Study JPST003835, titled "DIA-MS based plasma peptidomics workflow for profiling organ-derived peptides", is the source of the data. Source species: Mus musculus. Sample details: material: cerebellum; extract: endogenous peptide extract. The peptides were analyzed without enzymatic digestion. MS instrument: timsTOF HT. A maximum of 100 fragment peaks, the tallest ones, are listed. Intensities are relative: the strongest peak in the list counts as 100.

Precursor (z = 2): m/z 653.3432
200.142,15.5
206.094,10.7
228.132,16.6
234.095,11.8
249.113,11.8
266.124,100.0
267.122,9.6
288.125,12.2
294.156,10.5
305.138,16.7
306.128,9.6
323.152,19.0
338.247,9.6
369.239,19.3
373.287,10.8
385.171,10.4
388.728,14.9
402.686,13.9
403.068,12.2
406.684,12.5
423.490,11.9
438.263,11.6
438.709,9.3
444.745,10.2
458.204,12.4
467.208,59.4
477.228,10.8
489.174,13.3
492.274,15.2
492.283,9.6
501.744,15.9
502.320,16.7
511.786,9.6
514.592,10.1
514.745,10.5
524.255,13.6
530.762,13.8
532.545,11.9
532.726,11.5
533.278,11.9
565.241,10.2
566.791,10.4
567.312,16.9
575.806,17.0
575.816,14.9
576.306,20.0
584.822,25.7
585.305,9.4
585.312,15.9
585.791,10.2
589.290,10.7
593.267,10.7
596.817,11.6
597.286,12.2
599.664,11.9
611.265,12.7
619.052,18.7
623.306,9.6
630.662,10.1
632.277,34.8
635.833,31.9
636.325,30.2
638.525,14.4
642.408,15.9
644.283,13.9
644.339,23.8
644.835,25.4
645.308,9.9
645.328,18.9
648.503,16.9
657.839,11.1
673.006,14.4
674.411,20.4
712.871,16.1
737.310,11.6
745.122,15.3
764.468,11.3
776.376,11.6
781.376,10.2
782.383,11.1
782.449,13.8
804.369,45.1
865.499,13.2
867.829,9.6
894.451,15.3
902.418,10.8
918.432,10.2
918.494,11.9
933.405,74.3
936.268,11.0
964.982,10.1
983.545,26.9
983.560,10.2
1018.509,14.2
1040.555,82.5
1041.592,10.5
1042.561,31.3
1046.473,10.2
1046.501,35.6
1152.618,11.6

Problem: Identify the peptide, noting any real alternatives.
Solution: HQGPPDTAEIIK
How sure: near certain

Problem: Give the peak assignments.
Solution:
266.124 b2
305.138 b3-H2O
323.152 b3
373.287 y3
385.171 PDTA internal
402.686 b8++
458.204 b9-H2O++
467.208 b9++
492.274 y9++
502.320 y4
511.786 y10-H2O++
514.745 b10-H2O++
575.806 y11-H2O++
576.306 y11-NH3++
584.822 y11++
611.265 PPDTAE internal
632.277 b6
644.339 parent-H2O++
644.835 parent-NH3++
674.411 y6
776.376 a8
804.369 b8
933.405 b9
983.545 y9
1040.555 y10
1046.501 b10

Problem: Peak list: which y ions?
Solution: y3, y4, y6, y9, y10 and y11.

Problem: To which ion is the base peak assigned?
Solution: The signal at m/z 266.124 is annotated b2: the first 2 residues (HQ), charge 1+.